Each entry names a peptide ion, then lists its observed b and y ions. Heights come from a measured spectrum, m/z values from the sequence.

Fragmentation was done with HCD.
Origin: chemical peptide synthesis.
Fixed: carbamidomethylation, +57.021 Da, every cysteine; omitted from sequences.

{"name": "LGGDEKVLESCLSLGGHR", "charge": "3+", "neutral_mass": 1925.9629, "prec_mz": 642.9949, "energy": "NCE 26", "peak_list": [[626.3369, 999, "y6"], [426.2208, 763, "y4"], [907.4467, 405, "y17^2"], [539.3049, 359, "y5"], [739.4210, 297, "y7"], [941.4938, 161, "b9"], [694.8400, 152, "b13^2"], [313.6721, 151, "y6^2"], [878.9360, 147, "y16^2"], [493.7455, 144, "y9^2"], [594.7819, 143, "b11^2"], [1188.5565, 108, "b11"], [812.4512, 107, "b8"], [986.4836, 106, "y9"], [171.1128, 104, "b2"], [699.3672, 103, "b7"], [899.4516, 101, "y8"], [369.1993, 101, "y3"], [370.2141, 96, "y7^2"], [792.9117, 85, "y14^2"], [175.1190, 85, "y1"], [1028.5259, 84, "b10"], [651.3239, 81, "b12^2"], [728.3904, 80, "y13^2"], [450.2294, 77, "y8^2"], [558.2667, 74, "y10^2"], [471.2505, 74, "b9^2"], [270.1561, 73, "y5^2"], [514.7666, 69, "b10^2"], [614.8088, 57, "y11^2"], [664.3430, 56, "y12^2"], [343.1612, 45, "b4"], [472.2038, 45, "b5"], [1115.5262, 43, "y10"], [600.2988, 41, "b6"], [876.9329, 36, "b17^2"], [1301.6406, 36, "b12"], [228.1343, 29, "b3"], [1388.6726, 28, "b13"], [1228.6102, 28, "y11"], [312.1779, 27, "y2"], [850.4252, 26, "y15^2"], [751.3820, 25, "b14^2"], [213.6140, 11, "y4^2"], [779.8927, 10, "b15^2"]]}

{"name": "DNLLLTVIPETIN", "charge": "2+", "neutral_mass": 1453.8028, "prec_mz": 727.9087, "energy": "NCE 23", "peak_list": [[573.2878, 999, "y5"], [686.3719, 434, "y6"], [882.5295, 223, "b8"], [456.2453, 201, "b4"], [569.3293, 192, "b5"], [343.1612, 176, "b3"], [886.4880, 141, "y8"], [769.4454, 139, "b7"], [133.0608, 134, "y1"], [670.3770, 69, "b6"], [230.0771, 58, "b2"], [246.1448, 51, "y2"], [999.5721, 49, "y9"], [1209.6725, 42, "b11"], [785.4404, 40, "y7"], [347.1925, 24, "y3"], [1112.6561, 20, "y10"], [1322.7566, 12, "b12"]]}

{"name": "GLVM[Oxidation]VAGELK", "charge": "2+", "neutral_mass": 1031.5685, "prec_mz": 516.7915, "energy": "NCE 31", "peak_list": [[517.2980, 999, "y5"], [763.4019, 503, "y7"], [616.3665, 480, "y6"], [260.1969, 264, "y2"], [147.1128, 243, "y1"], [171.1128, 243, "b2"], [862.4703, 194, "y8"], [431.7388, 179, "y8^2"], [446.2609, 154, "y4"], [270.1812, 143, "b3"], [417.2166, 91, "b4"], [382.2046, 57, "y7^2"], [389.2395, 15, "y3"]]}

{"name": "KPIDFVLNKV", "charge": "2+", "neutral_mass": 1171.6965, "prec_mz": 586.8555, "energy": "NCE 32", "peak_list": [[700.4028, 999, "b6"], [813.4869, 795, "b7"], [246.1812, 693, "y2"], [927.5298, 499, "b8"], [1044.6088, 448, "y9"], [601.3344, 354, "b5"], [360.2242, 332, "y3"], [360.2262, 332, "y6^2"], [339.2391, 331, "b3"], [522.8080, 281, "y9^2"], [226.1550, 265, "b2"], [454.2660, 257, "b4"], [834.4720, 253, "y7"], [473.3082, 225, "y4"], [947.5560, 206, "y8"], [719.4450, 144, "y6"], [528.3160, 112, "b9^2"], [118.0863, 58, "y1"], [1055.6248, 35, "b9"], [350.7050, 16, "b6^2"]]}

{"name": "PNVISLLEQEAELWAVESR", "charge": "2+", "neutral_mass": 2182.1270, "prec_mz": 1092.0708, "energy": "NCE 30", "peak_list": [[311.1714, 999, "b3"], [212.1030, 707, "b2"], [1123.5994, 296, "b10"], [175.1190, 286, "y1"], [424.2554, 217, "b4"], [561.2991, 210, "y5"], [1446.6859, 205, "y12"], [262.1510, 204, "y2"], [1060.5422, 184, "y9"], [391.1936, 179, "y3"], [511.2875, 160, "b5"], [747.3784, 93, "y6"], [1559.7700, 91, "y13"], [624.3715, 86, "b6"]]}

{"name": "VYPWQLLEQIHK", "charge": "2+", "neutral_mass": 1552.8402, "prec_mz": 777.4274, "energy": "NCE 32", "peak_list": [[646.3615, 999, "y10^2"], [1008.5837, 600, "y8"], [880.5251, 594, "y7"], [767.4410, 470, "y6"], [284.1717, 395, "y2"], [1291.7157, 354, "y10"], [654.3569, 312, "y5"], [263.1390, 216, "b2"], [1194.6630, 199, "y9"], [597.8351, 166, "y9^2"], [147.1128, 135, "y1"], [397.2558, 123, "y3"], [727.8932, 119, "y11^2"], [504.7955, 30, "y8^2"], [360.1918, 29, "b3"], [674.3297, 22, "b5"], [787.4138, 20, "b6"], [1029.5404, 10, "b8"], [546.2711, 8, "b4"]]}

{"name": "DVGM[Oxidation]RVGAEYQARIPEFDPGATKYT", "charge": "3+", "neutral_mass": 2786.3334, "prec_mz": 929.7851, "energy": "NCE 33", "peak_list": [[1025.9862, 999, "b18^2"], [737.3828, 298, "y7"], [1107.0472, 147, "y20^2"], [1138.5419, 141, "b21^2"], [968.4727, 139, "b17^2"], [411.2238, 113, "y3"], [1189.0657, 111, "b22^2"], [1103.0233, 101, "b20^2"], [894.9385, 80, "b16^2"], [725.3488, 77, "b13^2"], [283.1288, 61, "y2"], [512.2715, 48, "y4"], [830.4172, 36, "b15^2"], [215.1026, 30, "b2"], [292.1579, 24, "y5^2"]]}

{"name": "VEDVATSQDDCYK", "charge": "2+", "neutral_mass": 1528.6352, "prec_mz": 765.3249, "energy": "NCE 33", "peak_list": [[344.1452, 999, "b3"], [1087.4360, 539, "y9"], [1016.3989, 521, "y8"], [229.1183, 433, "b2"], [915.3513, 269, "y7"], [1301.5314, 240, "y11"], [470.2068, 210, "y3"], [585.2337, 206, "y4"], [700.2607, 167, "y5"], [147.1128, 136, "y1"], [828.3193, 76, "y6"]]}

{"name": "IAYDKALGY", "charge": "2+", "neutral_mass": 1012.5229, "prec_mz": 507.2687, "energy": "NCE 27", "peak_list": [[829.4091, 999, "y7"], [185.1284, 830, "b2"], [900.4462, 496, "y8"], [591.3137, 252, "b5"], [666.3457, 230, "y6"], [239.1026, 219, "y2"], [182.0812, 177, "y1"], [662.3508, 169, "b6"], [415.2082, 131, "y7^2"], [551.3188, 97, "y5"], [775.4349, 84, "b7"], [832.4564, 56, "b8"], [348.1918, 25, "b3"], [463.2187, 21, "b4"], [352.1867, 18, "y3"], [450.7267, 15, "y8^2"], [423.2238, 14, "y4"], [416.7318, 3, "b8^2"], [388.2211, 2, "b7^2"]]}

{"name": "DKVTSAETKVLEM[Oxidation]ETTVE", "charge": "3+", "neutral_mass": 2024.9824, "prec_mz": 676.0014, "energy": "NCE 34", "peak_list": [[148.0604, 999, "y1"], [247.1288, 199, "y2"], [244.1292, 179, "b2"], [343.1976, 152, "b3"], [651.3510, 98, "b12^2"], [724.8687, 82, "b13^2"], [789.3900, 76, "b14^2"], [602.3144, 64, "b6"], [444.2453, 62, "b4"], [731.3570, 55, "b7"], [960.4996, 47, "b9"], [531.2773, 41, "b5"], [842.4033, 31, "y15^2"]]}

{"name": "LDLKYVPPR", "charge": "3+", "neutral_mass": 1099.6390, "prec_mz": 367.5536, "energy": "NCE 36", "peak_list": [[369.2245, 999, "y3"], [175.1190, 718, "y1"], [631.3562, 579, "y5"], [272.1717, 505, "y2"], [468.2929, 302, "y4"], [229.1183, 129, "b2"], [633.3607, 128, "b5"], [759.4512, 92, "y6"], [185.1159, 65, "y3^2"], [470.2973, 13, "b4"], [342.2024, 13, "b3"], [380.2292, 12, "y6^2"]]}

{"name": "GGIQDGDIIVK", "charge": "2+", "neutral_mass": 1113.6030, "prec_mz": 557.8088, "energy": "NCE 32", "peak_list": [[759.4247, 999, "y7"], [246.1812, 538, "y2"], [887.4833, 522, "y8"], [644.3978, 514, "y6"], [147.1128, 457, "y1"], [228.1343, 433, "b3"], [359.2653, 398, "y3"], [472.3493, 319, "y4"], [444.2453, 120, "y8^2"], [356.1928, 62, "b4"], [587.3763, 59, "y5"], [500.7873, 37, "y9^2"], [471.2198, 37, "b5"], [115.0502, 32, "b2"], [643.2682, 26, "b7"], [756.3522, 25, "b8"], [1000.5673, 14, "y9"], [322.7025, 7, "y6^2"], [380.2160, 7, "y7^2"], [968.5048, 5, "b10"], [528.2413, 4, "b6"]]}